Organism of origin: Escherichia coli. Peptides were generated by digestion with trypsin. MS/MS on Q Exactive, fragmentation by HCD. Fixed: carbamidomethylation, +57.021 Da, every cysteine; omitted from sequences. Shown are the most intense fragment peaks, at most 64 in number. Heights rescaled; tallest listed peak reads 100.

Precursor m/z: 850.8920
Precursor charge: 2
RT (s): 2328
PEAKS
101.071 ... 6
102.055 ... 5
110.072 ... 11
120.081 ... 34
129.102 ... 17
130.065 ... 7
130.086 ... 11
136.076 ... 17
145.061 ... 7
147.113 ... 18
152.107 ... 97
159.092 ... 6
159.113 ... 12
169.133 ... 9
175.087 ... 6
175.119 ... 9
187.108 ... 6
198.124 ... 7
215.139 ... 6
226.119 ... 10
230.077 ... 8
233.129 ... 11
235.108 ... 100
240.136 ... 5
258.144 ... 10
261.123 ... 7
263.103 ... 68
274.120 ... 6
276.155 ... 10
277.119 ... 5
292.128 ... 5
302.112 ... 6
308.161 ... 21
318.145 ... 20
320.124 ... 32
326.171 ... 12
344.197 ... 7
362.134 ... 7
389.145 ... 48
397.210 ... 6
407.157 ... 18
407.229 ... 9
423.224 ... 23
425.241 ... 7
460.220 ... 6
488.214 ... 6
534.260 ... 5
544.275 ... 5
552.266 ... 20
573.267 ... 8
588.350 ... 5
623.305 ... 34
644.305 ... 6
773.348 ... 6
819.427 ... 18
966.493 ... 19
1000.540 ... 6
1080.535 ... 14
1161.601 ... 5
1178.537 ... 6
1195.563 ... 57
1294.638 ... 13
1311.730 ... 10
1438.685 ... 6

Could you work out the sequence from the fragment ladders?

The neutral mass calculated from the precursor m/z 850.8920 and charge 2+ is 1699.769 Da.

Stepping through the y ions from the C-terminus, beginning from water plus a proton (19.018):
y1 147.113: +128.095 = K
y2 276.155: +129.042 = E
y3 423.224: +147.069 = F
y4 552.266: +129.042 = E
y5 623.305: +71.039 = A
y(n) 819.427: +196.122 = a mass that would fit P + V
y(n) 966.493: +147.066 = F
y(n) 1080.535: +114.042 = N
y(n) 1195.563: +115.028 = D
y(n) 1294.638: +99.075 = V
y(n) 1438.685: +144.047 = a mass that would fit G + S
Interval from the last y ion to the full peptide (MH+): 262.09 = a mass that would fit D + F, or M + M

With a proton (1.007) as the starting point, the b ladder from the N-terminus reads:
b2 263.103: +262.096 = a mass that would fit D + F, or M + M
b3 320.124: +57.021 = G
b4 407.157: +87.033 = S

Result: [262.096]GSVDNF[196.122]AEFEK, incomplete where a mass is shown.

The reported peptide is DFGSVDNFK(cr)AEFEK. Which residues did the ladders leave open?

DF weighs 262.095, for the gap of 262.096.
K(cr) weighs 196.121, for the gap of 196.122.
Calculated mass 1699.773 Da; observed 1699.769 Da.

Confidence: high, 99%
Peak labels: imm. E 102.06 | imm. F 120.08 | y1-H2O 129.10 | y1-NH3 130.09 | internal GS 145.06 | y1 147.11 | internal SV-CO 159.11 | internal SV 187.11 | internal DN 230.08 | a2 235.11 | y2-H2O 258.14 | b2 263.10 | y2 276.16 | internal EF 277.12 | a3 292.13 | b3-H2O 302.11 | b3 320.12 | internal FK(cr) 344.20 | b4-H2O 389.15 | internal K(cr)AE 397.21 | b4 407.16 | y3 423.22 | b5-H2O 488.21 | y4-H2O 534.26 | internal FK(cr)AE 544.28 | y4 552.27 | internal DNFK(cr) 573.27 | y5 623.31 | y6 819.43 | y7 966.49 | y8 1080.54 | y9-NH3 1178.54 | y9 1195.56 | y10 1294.64 | y12 1438.69